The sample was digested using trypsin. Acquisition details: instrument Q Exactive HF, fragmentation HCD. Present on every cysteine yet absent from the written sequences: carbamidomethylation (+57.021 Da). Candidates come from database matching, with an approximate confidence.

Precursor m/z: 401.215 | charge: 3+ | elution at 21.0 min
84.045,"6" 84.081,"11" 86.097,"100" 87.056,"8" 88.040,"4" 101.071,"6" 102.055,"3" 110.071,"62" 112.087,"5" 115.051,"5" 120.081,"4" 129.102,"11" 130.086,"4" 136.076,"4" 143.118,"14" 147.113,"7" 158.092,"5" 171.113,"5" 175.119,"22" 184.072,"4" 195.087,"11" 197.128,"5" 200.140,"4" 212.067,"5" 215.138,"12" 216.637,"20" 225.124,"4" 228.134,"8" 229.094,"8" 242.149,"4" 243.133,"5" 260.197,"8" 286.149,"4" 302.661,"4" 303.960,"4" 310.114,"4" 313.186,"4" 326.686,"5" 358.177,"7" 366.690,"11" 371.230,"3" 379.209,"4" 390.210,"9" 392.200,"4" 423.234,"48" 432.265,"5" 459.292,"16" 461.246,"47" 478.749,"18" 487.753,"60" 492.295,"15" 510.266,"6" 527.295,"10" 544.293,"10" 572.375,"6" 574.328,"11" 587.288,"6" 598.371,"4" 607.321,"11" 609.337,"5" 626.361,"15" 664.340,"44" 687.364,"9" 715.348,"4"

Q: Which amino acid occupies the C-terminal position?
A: R = arginine.

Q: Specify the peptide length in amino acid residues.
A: It contains 11 residues.

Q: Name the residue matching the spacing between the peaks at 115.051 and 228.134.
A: That is a gap of 113.083, so it matches leucine or isoleucine (L/I) (residue mass 113.084).

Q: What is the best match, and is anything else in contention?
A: GGLELQGDTRR (99%)

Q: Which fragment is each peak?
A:
86.097  imm(L/I)
487.753  y8^2
423.234  y7^2
175.119  y1
216.637  y3^2
478.749  y8-H2O^2
143.118  internal GL-CO
215.138  internal LE-CO
366.690  y6^2
544.293  y9^2
228.134  b3
87.056  a2
358.177  y6-NH3^2
101.071  imm(Q)
587.288  y5-NH3
84.045  imm(E-H2O)
243.133  internal LE
112.087  imm(R-NH3)
115.051  b2
158.092  y1-NH3
432.265  y3
171.113  internal GL
242.149  internal LQ
302.661  y5^2
715.348  y6-NH3
200.140  a3
225.124  internal LE-H2O
88.040  imm(D)
102.055  imm(E)

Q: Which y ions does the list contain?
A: y1, y3, y5, y6, y7, y8 and y9.

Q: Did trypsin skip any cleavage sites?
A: 1 (after R10).

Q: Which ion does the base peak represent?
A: mz=86.097; ion=imm(L/I); description=the immonium ion of leucine or isoleucine

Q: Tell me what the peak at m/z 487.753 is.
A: The peak at m/z 487.753 is y8^2: the last 8 residues (ELQGDTRR), charge 2+.